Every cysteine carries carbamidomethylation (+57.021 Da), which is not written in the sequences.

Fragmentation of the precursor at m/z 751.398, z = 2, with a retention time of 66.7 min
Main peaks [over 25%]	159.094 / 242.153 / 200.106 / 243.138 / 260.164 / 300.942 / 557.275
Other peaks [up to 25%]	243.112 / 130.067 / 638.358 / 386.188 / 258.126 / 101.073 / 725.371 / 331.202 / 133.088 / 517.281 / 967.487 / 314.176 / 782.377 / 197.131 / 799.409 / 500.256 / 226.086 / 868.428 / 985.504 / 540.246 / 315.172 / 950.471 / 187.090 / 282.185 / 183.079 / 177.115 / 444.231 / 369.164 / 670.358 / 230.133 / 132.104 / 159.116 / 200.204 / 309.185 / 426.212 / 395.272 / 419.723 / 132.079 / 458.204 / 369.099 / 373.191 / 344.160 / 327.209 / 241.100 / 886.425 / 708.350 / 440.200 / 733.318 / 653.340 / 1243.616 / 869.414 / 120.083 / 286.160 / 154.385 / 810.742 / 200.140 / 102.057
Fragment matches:
imm W 159.094
y2-H2O 242.153
int(AQ) 200.106
y2-NH3 243.138
y2 260.164
b5 557.275
b2 243.112
int(WAQ) 386.188
int(WA) 258.126
imm Q 101.073
y3 331.202
y4 517.281
b9-H2O 967.487
y3-NH3 314.176
b7-NH3 782.377
b7 799.409
y4-NH3 500.256
b2-NH3 226.086
b8-H2O 868.428
b9 985.504
b5-NH3 540.246
int(TNV) 315.172
int(SVWA) 444.231
b6 670.358
int(WA-CO) 230.133
y1 132.104
b4 458.204
int(SVW) 373.191
b3 344.160
int(NVL) 327.209
b8 886.425
b4-H2O 440.200
b6-NH3 653.340
b8-NH3 869.414
int(VW) 286.160
imm E 102.057
Likeliest peptide: NQTNVLESVWAQI
Chance of being right: 99%
Monoisotopic mass: 1500.7573 Da
Explained intensity: 71%
Bonds covered: 11 of 12
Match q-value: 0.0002
Neutral mass: 1500.781 Da

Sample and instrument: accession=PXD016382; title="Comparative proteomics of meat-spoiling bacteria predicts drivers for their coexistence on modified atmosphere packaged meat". Recorded for this sample: material: bacterial cells; medium: meat simulation medium; time: exponential growth phase. The digest was prepared with trypsin. Instrument = Q Exactive HF-X; fragmentation = HCD.